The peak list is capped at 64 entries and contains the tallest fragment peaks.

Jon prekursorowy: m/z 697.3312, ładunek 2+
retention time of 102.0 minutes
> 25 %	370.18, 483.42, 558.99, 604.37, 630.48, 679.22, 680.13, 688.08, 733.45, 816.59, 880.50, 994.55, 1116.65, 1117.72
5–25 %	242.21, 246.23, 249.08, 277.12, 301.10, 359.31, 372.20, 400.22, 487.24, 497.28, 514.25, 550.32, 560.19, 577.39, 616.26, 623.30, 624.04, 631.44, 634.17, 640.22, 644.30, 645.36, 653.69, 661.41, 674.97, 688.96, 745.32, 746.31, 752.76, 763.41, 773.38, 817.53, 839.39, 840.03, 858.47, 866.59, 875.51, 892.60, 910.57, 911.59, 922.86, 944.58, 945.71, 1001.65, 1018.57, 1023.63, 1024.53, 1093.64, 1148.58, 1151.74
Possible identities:
1. DANVNFENMLAR, probability 99%
Mods: none
Chemical formula: C58H92N18O20S
Precursor mass error: +1.6 ppm
Matched intensity: 33%
Backbone bonds with an ion: 7 of 11
Protein's organism: Staphylococcus aureus
Order not fixed by the main ion series: D1-N3, N8-M9, A11-R12
What each peak is: 246.23 = y2, 359.31 = y3, 604.37 = y5, 733.45 = y6, 880.50 = y7, 994.55 = y8, 1093.64 = y9, 301.10 = b3, 400.22 = b4, 514.25 = b5, 661.41 = b6, 1148.58 = b10, 497.28 = b5-17, 644.30 = b6-17, 773.38 = b7-17, 1018.57 = b9-17, 372.20 = a4, 688.08 = parent-18^2+, 645.36 = b6-17 iso1

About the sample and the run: Source species: Staphylococcus aureus subsp. aureus str. Newman. Proteolysis was carried out with trypsin. Fragmentation type: CID. The fragment scans are low resolution (about ±0.5 m/z).